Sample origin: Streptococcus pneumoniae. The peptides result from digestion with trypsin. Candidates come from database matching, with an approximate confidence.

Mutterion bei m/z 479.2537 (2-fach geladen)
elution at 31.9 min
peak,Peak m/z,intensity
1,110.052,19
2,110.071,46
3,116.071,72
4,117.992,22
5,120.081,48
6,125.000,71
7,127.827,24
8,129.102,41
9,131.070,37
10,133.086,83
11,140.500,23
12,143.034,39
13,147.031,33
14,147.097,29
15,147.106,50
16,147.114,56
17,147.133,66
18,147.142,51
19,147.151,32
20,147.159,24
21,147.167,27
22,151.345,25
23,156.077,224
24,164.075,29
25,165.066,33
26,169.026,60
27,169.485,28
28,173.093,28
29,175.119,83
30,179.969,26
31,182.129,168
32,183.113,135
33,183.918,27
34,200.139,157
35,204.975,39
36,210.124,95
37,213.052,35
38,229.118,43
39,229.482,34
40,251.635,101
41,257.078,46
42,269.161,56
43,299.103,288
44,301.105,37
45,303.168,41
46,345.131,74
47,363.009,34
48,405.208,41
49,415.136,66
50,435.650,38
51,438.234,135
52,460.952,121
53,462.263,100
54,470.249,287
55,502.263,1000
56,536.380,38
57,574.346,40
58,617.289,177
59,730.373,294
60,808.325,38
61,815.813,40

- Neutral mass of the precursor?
  A neutral mass of 956.493 Da follows from (m/z − 1.00728) × 2.

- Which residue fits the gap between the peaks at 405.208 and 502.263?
  Taking the difference yields 97.055, in agreement with proline (P), residue mass 97.053.

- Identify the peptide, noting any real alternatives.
  QVLDPTER
Assignment confidence: high

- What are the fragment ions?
  y4: 502.263
y6: 730.373
p-18^2: 470.249
y5: 617.289
a2: 200.139
b4-18: 438.234
y4^2: 251.635
b2-18: 210.124
y1: 175.119
internal-LD: 229.118
y3: 405.208

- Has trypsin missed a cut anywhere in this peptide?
  No missed cleavages.

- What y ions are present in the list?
  y1, y3, y4, y5 and y6.

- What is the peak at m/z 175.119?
  m/z 175.119: y1, the last residue (R), charge 1+.

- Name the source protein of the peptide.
  Immunoglobulin A1 protease (iga, Q59947), residues 1666 to 1673.